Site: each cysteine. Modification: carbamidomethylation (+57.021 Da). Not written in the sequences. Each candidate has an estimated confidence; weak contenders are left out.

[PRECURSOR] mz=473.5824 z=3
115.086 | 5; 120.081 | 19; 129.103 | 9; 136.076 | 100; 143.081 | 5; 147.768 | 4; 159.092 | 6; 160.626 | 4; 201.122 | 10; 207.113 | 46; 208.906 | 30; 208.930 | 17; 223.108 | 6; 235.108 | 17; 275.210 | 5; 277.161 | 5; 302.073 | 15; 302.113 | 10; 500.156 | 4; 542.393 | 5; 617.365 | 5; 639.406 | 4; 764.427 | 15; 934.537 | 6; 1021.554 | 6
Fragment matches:
120.08: F immonium
129.10: y1-H2O
136.08: Y immonium
207.11: a2
235.11: b2
275.21: y2
617.37: y5
764.43: y6
934.54: y8
1021.55: y9
First choice: YAYSGLFDLNKK 99%
Mods: none | Monoisotopic mass: 1417.7242 Da | Mass error: +0.8 ppm | Intensity explained: 64% | Protein: UvrABC system protein A (BSQ49_05845, A0A3S6QPB0) | Protein positions: 181-192 | Taxon: Liquorilactobacillus hordei | Measured neutral mass: 1417.725 Da | Order not shown by the fragments: Y1-A2, G5-L6, D8-N10

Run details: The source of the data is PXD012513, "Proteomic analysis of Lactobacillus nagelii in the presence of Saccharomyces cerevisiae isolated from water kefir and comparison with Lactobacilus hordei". Recorded for this sample: organism: Liquorilactobacillus hordei; strain: TMW 1.1822; material: whole culture cells; treatment: none (single culture); time: 10 hour; medium: water kefir medium. Cleavage enzyme: trypsin. How were the spectra acquired? On Q Exactive HF, using HCD.